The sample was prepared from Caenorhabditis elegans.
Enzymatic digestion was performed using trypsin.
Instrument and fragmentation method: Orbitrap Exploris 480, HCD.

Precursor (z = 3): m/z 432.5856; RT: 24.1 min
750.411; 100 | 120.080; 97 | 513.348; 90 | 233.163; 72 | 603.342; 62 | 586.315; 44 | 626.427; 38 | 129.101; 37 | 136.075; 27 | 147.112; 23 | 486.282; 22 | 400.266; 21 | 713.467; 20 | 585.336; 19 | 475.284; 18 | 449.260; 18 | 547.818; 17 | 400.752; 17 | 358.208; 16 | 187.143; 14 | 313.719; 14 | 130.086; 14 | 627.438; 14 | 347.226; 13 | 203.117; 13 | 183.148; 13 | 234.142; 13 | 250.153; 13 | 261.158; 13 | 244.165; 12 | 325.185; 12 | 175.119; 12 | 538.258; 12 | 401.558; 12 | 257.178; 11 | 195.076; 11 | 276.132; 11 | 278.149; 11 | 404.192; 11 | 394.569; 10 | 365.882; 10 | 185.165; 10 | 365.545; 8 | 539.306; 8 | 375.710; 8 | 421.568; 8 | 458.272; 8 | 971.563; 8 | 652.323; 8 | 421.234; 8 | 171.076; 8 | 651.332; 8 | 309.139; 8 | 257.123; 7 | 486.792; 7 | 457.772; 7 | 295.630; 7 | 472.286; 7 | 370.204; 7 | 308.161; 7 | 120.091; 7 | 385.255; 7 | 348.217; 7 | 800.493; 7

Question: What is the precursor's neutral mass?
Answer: By the relation M = (m/z − 1.00728) × 3, M is 1294.735 Da.

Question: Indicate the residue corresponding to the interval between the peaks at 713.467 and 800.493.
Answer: That is a gap of 87.026, so it matches serine (S) (residue mass 87.032).

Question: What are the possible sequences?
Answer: NPIGNSSIIRPK [0.99]

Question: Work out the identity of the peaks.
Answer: 147.112 -> y1+, 244.165 -> y2+, 400.266 -> y3+, 513.348 -> y4+, 257.178 -> y4++, 626.427 -> y5+, 313.719 -> y5++, 713.467 -> y6+, 800.493 -> y7+, 400.752 -> y7++, 457.772 -> y8++, 971.563 -> y9+, 486.282 -> y9++, 394.569 -> y11+++, 325.185 -> b3+, 129.101 -> y1-H2O+, 130.086 -> y1-NH3+, 449.260 -> y8-NH3++, 195.076 -> b2-NH3+, 308.161 -> b3-NH3+, 458.272 -> y8++ isotope